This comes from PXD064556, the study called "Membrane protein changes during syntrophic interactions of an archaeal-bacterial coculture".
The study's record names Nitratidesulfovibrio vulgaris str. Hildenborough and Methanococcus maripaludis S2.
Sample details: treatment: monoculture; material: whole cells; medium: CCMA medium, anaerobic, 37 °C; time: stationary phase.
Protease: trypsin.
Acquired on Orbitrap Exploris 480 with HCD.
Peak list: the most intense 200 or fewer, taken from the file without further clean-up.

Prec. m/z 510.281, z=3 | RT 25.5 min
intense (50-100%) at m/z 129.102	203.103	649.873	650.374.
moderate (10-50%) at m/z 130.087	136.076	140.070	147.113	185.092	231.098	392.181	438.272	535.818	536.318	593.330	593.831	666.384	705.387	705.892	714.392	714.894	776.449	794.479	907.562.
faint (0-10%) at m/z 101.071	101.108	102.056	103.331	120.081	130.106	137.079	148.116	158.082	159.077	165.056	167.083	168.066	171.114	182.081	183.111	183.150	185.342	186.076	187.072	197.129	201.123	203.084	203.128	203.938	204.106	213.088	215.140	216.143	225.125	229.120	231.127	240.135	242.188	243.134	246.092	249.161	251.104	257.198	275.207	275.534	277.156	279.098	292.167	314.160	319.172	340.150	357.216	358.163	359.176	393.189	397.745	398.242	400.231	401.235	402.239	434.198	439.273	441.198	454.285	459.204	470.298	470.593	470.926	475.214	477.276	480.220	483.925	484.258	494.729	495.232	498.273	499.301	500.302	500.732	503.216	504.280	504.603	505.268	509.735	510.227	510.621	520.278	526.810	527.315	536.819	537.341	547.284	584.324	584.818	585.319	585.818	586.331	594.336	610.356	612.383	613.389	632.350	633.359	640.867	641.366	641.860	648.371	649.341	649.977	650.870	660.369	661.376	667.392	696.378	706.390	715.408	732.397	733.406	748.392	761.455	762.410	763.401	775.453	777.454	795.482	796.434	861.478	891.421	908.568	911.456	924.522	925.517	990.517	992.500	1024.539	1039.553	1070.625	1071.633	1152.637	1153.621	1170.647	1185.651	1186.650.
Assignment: TELDYLKEVYKK
Est. probability: 99%
PTMs: none; Molecular formula: C71H113N15O22; Monoisotopic mass: 1527.8185 Da; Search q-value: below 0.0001
Annotation: 101.108: imm K, 102.056: imm E, 129.102: y1-18, 130.087: y1-17, 130.106: y1-18 M+1, 136.076: imm Y, 137.079: imm Y M+1, 147.113: y1, 148.116: y1 M+1, 201.123: internal LD-28, 203.103: a2, 204.106: a2 M+1, 213.088: b2-18, 215.140: internal EL-28, 216.143: internal EL-28 M+1, 225.125: internal EL-18, 229.120: internal LD, 231.098: b2, 242.188: internal LK, 243.134: internal EL, 249.161: internal YL-28, 251.104: internal DY-28, 257.198: y2-18, 275.207: y2, 277.156: internal YL, 279.098: internal DY, 292.167: internal YK, 340.150: internal ELD-18, 357.216: internal KEV, 358.163: internal ELD, 392.181: internal LDY, 393.189: internal LDY M+1, 397.745: y6^2, 438.272: y3, 439.273: y3 M+1, 441.198: b4-18, 454.285: y7^2, 470.298: internal LKEV, 504.280: precursor-18^3, 504.603: precursor-17^3, 505.268: internal LDYL, 520.278: internal DYLK, 526.810: y8-18^2, 527.315: y8-18^2 M+1, 535.818: y8^2, 536.318: y8^2 M+1, 536.819: y8^2 M+2, 537.341: y4, 584.324: y9-18^2, 584.818: y9-17^2, 585.319: y9-17^2 M+1, 593.330: y9^2, 593.831: y9^2 M+1, 594.336: y9^2 M+2, 640.867: y10-18^2, 641.366: y10-18^2 M+1, 648.371: y5-18, 649.873: y10^2, 650.374: y10^2 M+1, 650.870: y10^2 M+2, 666.384: y5, 667.392: y5 M+1, 705.387: y11-18^2, 705.892: y11-18^2 M+1, 706.390: y11-18^2 M+2, 714.392: y11^2, 714.894: y11^2 M+1, 794.479: y6, 795.482: y6 M+1, 907.562: y7, 908.568: y7 M+1, 992.500: b8, 1070.625: y8, 1071.633: y8 M+1, 1185.651: y9, 1186.650: y9 M+1
Another precursor seems to contribute: MNILIDGSR (2+, m/z 509.77): 246.092: b2, 319.172: y3, 359.176: b3, 434.198: y4, 547.284: y5, 660.369: y6